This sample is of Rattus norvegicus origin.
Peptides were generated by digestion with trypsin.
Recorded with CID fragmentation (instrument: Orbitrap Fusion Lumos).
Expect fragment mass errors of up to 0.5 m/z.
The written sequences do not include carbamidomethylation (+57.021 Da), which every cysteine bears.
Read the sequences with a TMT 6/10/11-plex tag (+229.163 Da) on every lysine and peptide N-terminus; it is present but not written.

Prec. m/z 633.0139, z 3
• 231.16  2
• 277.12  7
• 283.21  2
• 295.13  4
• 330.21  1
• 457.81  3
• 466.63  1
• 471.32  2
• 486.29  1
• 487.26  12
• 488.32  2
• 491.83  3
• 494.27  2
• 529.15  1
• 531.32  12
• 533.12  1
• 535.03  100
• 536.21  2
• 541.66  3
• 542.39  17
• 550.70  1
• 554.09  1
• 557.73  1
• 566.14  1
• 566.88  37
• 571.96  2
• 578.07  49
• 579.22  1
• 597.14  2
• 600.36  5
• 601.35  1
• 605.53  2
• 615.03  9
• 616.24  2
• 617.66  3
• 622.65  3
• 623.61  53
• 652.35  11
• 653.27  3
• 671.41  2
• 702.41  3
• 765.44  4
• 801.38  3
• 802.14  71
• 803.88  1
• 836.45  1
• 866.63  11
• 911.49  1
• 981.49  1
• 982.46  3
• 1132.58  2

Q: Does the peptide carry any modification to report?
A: No, nothing to report.

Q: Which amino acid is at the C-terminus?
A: F = phenylalanine.

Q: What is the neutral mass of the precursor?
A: From (m/z − 1.00728) × 3 we get 1896.020 Da.

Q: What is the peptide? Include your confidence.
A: {"NTTGVTEEALKEF": "99%"}

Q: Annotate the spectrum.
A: y2 (295.13), y3 (652.35), y4 (765.44), b5 (702.41), b8^2 (531.32), b9^2 (566.88), b10^2 (623.61), b11^2 (802.14), b12^2 (866.63), y2-H2O (277.12), b7-H2O^2 (457.81), y3 M+1 (653.27)